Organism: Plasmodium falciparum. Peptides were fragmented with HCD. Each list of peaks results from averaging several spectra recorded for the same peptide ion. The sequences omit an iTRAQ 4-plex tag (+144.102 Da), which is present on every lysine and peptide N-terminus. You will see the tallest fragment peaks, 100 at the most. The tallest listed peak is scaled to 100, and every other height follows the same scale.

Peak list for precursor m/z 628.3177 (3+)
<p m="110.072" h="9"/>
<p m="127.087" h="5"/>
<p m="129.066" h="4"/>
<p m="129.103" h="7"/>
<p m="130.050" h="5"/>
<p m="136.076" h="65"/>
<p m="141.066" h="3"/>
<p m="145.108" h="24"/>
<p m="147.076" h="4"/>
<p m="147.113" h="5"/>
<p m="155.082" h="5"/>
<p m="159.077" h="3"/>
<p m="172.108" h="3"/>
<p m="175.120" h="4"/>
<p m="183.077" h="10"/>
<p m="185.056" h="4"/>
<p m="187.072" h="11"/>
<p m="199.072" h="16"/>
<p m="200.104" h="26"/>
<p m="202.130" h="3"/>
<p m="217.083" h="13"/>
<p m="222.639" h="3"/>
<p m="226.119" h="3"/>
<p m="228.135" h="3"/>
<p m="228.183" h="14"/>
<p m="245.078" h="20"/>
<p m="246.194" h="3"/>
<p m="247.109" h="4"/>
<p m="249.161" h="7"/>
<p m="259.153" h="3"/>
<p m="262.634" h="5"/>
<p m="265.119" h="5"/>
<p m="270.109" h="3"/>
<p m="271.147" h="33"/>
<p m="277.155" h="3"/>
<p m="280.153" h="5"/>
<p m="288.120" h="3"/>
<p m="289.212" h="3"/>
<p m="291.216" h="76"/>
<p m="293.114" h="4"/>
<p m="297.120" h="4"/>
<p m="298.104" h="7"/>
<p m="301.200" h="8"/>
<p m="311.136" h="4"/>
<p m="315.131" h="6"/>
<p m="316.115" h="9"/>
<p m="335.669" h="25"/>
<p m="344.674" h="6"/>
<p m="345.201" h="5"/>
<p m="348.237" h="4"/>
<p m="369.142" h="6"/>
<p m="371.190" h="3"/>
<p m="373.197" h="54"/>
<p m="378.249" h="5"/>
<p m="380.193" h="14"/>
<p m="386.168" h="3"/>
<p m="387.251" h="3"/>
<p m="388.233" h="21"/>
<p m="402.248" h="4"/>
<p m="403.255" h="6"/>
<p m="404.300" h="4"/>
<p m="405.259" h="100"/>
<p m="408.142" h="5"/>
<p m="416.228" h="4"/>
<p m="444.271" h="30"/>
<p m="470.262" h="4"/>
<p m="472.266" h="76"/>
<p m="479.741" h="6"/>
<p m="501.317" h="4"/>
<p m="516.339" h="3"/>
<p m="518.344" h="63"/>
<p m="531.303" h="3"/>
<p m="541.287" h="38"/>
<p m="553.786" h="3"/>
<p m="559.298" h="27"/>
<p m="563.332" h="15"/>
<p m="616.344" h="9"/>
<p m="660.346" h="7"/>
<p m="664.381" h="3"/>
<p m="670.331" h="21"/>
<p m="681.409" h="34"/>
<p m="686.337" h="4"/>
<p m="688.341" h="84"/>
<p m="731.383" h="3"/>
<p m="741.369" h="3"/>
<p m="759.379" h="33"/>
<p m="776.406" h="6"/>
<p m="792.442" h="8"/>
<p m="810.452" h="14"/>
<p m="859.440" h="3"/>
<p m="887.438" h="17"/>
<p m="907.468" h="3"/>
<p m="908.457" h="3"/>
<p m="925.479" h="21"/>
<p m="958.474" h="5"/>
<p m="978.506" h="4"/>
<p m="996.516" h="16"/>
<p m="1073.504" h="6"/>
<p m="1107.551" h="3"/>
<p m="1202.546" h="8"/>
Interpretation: GGNVSEAQADEYLNK - secure, 99%
Mods: only the fixed ones
Chemical formula: C74[13C]6H127N21[15N]2O29
From protein: Merozoite surface protein P41 (PF41, Q8I1Y0)
Taxon: Plasmodium falciparum
Ions assigned: y1 (291.216); y2 (405.259); y3 (518.344); y4 (681.409); y5 (810.452); y6 (925.479); y7 (996.516); b1 (202.130); b2 (259.153); b3 (373.197); b4 (472.266); b5 (559.298); b6 (688.341); b7 (759.379); b8 (887.438); b9 (958.474); b10 (1073.504); b11 (1202.546); y2-H2O (387.251); y2-NH3 (388.233); y3-NH3 (501.317); y4-NH3 (664.381); y5-H2O (792.442); y6-H2O (907.468); y6-NH3 (908.457); y7-H2O (978.506); y8-NH3 (1107.551); y8-H2O²⁺ (553.786); b5-H2O (541.287); b6-H2O (670.331); b7-H2O (741.369); a3 (345.201); a4 (444.271); a5 (531.303); a6 (660.346); a7 (731.383); a8 (859.440); int AD-CO (159.077); int AQ-CO (172.108); int AD (187.072); int SE-H2O (199.072); int AQ (200.104); int SE (217.083); int LN (228.135); int DE (245.078); int YL-CO (249.161); int EY-CO (265.119); int SEA-H2O (270.109); int YL (277.155); int SEA (288.120); int EY (293.114); int ADE-H2O (298.104); int QAD (315.131); int ADE (316.115); int AQAD (386.168); int DEY (408.142); imm. Y (136.076); tag ion (145.108)